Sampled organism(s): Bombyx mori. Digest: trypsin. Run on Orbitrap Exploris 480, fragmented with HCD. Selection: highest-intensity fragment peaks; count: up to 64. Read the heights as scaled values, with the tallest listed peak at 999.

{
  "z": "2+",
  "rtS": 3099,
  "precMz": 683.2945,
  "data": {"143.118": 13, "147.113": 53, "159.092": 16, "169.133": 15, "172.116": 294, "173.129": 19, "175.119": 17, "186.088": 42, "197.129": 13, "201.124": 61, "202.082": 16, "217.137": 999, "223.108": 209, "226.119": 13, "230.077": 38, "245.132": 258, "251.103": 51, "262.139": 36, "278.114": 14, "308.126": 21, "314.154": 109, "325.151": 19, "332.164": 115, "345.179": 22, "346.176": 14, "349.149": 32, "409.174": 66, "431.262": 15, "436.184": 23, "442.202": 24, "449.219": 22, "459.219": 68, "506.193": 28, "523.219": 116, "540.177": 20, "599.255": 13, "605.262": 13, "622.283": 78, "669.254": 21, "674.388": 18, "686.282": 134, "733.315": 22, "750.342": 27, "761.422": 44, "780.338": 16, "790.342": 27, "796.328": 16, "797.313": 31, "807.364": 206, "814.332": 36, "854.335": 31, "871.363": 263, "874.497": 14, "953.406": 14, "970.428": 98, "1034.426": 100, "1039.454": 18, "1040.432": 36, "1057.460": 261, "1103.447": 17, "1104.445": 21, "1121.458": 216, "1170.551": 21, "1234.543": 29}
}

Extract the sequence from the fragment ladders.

The precursor ion (m/z 683.2945, charge 2+) has a neutral mass of 1364.574 Da.

y ions in order from the C-terminus, measured from water plus a proton (19.018):
y1 147.113: +128.095 = K
y2 262.139: +115.026 = D
y3 409.174: +147.035 = M(+15.99)
y4 523.219: +114.045 = N
y5 686.282: +163.063 = Y
y7 871.363: +185.081 = a mass that would fit A + N, or G + Q
y8 1034.426: +163.063 = Y
y9 1121.458: +87.032 = S
y10 1234.543: +113.085 = L/I
Difference between MH+ and the last y ion: 131.04 = M

b ladder (N-terminus first), start = proton (1.007):
b2 245.132: +244.125 = a mass that would fit F + P, or L/I + M
b3 332.164: +87.032 = S
b 1104.445: +772.281 = a gap (residues unknown)
From the final b ion to the whole peptide (MH+ minus water): 243.13 = a mass that would fit D + K, or R + S

So far the sequence reads MLSY[185.081 Da]YNM(ox)DK, with masses in place of the unread parts. I and L are not distinguished.

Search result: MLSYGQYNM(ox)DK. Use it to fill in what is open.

- GQ: calculated 185.080, observed 185.081
Whole peptide: calculated 1364.574 Da, measured 1364.574.

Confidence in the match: high
Annotated peaks:
a2 217.14
y7 871.36
y9-64 1057.46
b2 245.13
y9 1121.46
int SY-28 223.11
y7-64 807.36
y5 686.28
y4 523.22
b3 332.16
b3-18 314.15
y8 1034.43
y8-64 970.43
y5-64 622.28
y4-64 459.22
y3 409.17
int LS 201.12
y1 147.11
int SY 251.10
int GQ 186.09
y2 262.14
int YGQ 349.15
y7-17 854.34
y6-17 797.31
y10 1234.54
y4-17 506.19
y6-64 750.34
y7^2+ 436.18
y3-64 345.18
y5-17 669.25
int SYG 308.13
y10-64 1170.55
b9 1104.45
int YNM(ox)D 540.18
int LS-28 173.13
y9-18 1103.45
y6-18 796.33
int YN 278.11